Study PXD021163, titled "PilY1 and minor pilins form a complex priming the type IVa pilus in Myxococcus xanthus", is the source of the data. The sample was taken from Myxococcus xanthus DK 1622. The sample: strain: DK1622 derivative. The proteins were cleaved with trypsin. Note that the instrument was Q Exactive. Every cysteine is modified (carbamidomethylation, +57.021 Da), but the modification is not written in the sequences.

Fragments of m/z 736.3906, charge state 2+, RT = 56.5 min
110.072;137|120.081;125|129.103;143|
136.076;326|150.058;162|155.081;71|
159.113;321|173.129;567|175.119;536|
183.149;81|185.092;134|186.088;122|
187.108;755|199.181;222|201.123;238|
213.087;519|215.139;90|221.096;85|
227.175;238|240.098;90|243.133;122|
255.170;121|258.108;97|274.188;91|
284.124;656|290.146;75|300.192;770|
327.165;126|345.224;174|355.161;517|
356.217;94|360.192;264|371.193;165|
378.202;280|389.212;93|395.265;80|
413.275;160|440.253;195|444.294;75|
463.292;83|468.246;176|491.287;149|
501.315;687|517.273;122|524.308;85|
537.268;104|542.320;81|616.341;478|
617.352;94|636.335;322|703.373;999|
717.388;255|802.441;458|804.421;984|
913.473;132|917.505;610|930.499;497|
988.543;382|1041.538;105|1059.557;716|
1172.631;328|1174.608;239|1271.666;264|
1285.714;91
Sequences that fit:
1. SLPDAALSTVQVDR [0.99]
PTMs: none; Molecular formula: C62H106N18O23; Calculated monoisotopic mass: 1470.7678 Da; Precursor error: -0.8 ppm; Explained intensity: 39%; Backbone bonds with an ion: 11 of 13; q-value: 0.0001; Source protein: Bacterial Ig-like domain (Group 1)/fibronectin type III domain protein (MXAN_5837, Q1D049); Location: 40-53; Protein's organism: Myxococcus xanthus; Neutral mass: 1470.767 Da
Peak annotations: 175.119 y1 | 290.146 y2 | 389.212 y3 | 517.273 y4 | 616.341 y5 | 717.388 y6 | 804.421 y7 | 917.505 y8 | 988.543 y9 | 1174.608 y11 | 1271.666 y12 | 636.335 y12²⁺ | 201.123 b2 | 537.268 b6-H2O | 173.129 a2 | 258.108 int. DAA | 284.124 int. PDA | 355.161 int. PDAA | 371.193 int. DAAL | 468.246 int. PDAAL